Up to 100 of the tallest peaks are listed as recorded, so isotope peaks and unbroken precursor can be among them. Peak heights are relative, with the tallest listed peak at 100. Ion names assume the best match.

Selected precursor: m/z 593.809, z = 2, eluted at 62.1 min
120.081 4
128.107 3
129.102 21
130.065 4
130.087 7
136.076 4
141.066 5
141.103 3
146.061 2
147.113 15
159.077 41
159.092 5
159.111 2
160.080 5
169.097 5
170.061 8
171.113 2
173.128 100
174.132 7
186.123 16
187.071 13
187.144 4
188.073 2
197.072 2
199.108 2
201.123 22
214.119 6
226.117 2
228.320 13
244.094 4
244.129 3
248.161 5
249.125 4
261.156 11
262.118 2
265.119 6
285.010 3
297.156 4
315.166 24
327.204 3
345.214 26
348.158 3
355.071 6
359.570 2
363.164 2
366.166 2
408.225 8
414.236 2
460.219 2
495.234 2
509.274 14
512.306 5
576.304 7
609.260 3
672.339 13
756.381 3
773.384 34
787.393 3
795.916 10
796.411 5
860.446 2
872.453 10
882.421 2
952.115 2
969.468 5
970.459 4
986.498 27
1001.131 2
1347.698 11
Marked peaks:
mz,ion
147.11,y1 +K
261.16,y2 +N
408.23,y3 +F
509.27,y4 +T
672.34,y5 +Y
773.38,y6 +T
872.45,y7 +V
986.50,y8 +N
201.12,b2 +SI
315.17,b3 +N
414.24,b4 +V
129.10,y1-H2O
130.09,y1-NH3
244.13,y2-NH3
969.47,y8-NH3
297.16,b3-H2O
173.13,a2
186.12,internal NV-CO
214.12,internal NV
249.13,internal TF
262.12,internal FN
265.12,internal TY
327.20,internal INV
348.16,internal TYT-H2O
366.17,internal TYT
120.08,imm(F)
136.08,imm(Y)
174.13,a2 isotope
Matches:
#1 SINVTYTFNK (99%)
Chemical formula: C54H83N13O17
Intensity explained: 61%
Backbone bonds with an ion: 8 of 9
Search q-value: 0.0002
From protein: ACP-like domain-containing protein (NCTC10529_00463, A0AAX2J155)
Position in protein: 38-47

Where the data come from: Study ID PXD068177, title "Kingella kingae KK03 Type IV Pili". Sampled organism(s): Kingella kingae PYKK081. The peptides result from digestion with trypsin. Analysis was carried out on Orbitrap Exploris 480.